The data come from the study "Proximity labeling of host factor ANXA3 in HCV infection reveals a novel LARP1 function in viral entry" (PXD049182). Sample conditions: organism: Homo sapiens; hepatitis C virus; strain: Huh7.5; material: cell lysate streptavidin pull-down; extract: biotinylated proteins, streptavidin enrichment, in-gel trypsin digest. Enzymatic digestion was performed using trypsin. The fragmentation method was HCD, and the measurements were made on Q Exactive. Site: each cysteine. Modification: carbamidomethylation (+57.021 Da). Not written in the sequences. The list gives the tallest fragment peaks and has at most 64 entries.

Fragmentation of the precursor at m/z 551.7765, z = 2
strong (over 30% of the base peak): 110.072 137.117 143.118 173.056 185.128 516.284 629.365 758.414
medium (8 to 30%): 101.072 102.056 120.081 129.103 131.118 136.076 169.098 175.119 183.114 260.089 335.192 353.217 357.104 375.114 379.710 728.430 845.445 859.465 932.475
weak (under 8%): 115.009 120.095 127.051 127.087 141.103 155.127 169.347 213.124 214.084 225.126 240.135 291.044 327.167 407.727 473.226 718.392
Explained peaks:
185.128  y(1)
353.217  y(3)
516.284  y(4)
629.365  y(5)
728.430  y(6)
173.056  b(2)
260.089  b(3)
375.114  b(4)
357.104  b(4)-H2O
136.076  Imm-Y
Candidates, best first:
#1 DGSDVIYPAR[Label:13C(6)15N(4)] | 99%
Modifications: a heavy SILAC label on R10 | Chemical formula: C41[13C]6H73N9[15N]4O17 | Calculated mass: 1101.5330 Da | Mass error: +4.9 ppm | Share of listed intensity explained: 38% | Bonds covered: 7 of 9 | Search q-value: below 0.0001 | Protein: DnaJ homolog subfamily B member 1 (DNAJB1, P25685) | Residues: 250-259 | Neutral mass: 1101.538 Da